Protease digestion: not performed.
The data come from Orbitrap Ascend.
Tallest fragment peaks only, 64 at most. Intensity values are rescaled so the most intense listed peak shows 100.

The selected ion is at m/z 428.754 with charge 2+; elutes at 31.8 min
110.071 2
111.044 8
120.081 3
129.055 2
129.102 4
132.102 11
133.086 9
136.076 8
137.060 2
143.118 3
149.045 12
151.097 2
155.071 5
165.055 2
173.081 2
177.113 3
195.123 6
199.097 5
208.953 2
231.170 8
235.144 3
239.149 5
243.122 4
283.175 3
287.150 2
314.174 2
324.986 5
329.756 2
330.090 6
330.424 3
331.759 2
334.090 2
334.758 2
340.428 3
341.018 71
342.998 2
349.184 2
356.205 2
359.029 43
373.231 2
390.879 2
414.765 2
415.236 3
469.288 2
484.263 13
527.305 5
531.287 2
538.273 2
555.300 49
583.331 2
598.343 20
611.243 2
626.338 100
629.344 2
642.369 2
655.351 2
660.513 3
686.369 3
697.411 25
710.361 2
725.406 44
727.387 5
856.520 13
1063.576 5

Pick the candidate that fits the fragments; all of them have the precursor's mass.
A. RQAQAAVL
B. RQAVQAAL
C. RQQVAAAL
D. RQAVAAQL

Answer: A, RQAQAAVL.

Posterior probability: 0.99
Peak identities:
132.102 y1+ +L
231.170 y2+ +V
356.205 b3+ +RQA
484.263 b4+ +Q
555.300 b5+ +A
626.338 b6+ +A
725.406 b7+ +V
538.273 b5-NH3+
527.305 a5+
598.343 a6+
697.411 a7+